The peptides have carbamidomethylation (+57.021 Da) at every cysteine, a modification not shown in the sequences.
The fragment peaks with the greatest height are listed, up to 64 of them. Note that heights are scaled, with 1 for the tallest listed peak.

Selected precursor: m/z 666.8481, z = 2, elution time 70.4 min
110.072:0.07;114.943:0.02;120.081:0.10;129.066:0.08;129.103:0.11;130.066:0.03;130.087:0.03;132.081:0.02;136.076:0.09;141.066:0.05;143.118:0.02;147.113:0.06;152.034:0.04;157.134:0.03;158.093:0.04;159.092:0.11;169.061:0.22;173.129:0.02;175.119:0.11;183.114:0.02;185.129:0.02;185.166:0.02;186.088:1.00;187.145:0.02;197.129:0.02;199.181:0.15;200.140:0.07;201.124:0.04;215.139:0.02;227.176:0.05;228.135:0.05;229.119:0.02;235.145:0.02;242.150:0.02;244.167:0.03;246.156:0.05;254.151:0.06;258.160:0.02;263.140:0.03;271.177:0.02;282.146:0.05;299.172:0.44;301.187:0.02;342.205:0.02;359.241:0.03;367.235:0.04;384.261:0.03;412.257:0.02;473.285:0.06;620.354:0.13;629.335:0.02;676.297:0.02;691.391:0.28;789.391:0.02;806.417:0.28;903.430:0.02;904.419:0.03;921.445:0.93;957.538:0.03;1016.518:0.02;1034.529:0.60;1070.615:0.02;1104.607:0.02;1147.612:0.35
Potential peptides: {"GQLIDDAFNLAR": 0.99}
Monoisotopic mass: 1331.6834 Da
Explained intensity: 82%
Bonds covered: 10 of 11
Source protein: Alanyl (Membrane) aminopeptidase-like b isoform X1 (anpeplb, A0AC58HTJ3)
Taxon: Danio rerio
Measured neutral mass: 1331.682 Da
Stretches of unproven order: G1-Q2
Assignments: 186.088 [b2], 921.445 [y8], 1034.529 [y9], 299.172 [b3], 1147.612 [y10], 806.417 [y7], 691.391 [y6], 169.061 [b2-NH3], 199.181 [internal LI-CO], 620.354 [y5], 175.119 [y1], 120.081 [imm. F], 200.140 [internal NL-CO], 473.285 [y4], 246.156 [y2], 228.135 [internal NL], 227.176 [internal LI], 282.146 [b3-NH3], 158.093 [a2], 201.124 [internal ID-CO], 359.241 [y3], 904.419 [y8-NH3], 384.261 [a4], 157.134 [internal LA-CO], 342.205 [internal LID], 271.177 [a3], 789.391 [y7-NH3], 229.119 [internal ID], 412.257 [b4], 903.430 [y8-H2O], 185.129 [internal LA], 1016.518 [y9-H2O], 629.335 [y11-H2O^2+], 242.150 [internal QL]

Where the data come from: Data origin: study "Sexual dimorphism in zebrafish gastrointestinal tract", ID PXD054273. Sample source (organism): Danio rerio. Sample details: material: gastrointestinal tract. Cleaved with trypsin. Precursors were fragmented using HCD; instrument: Q Exactive HF.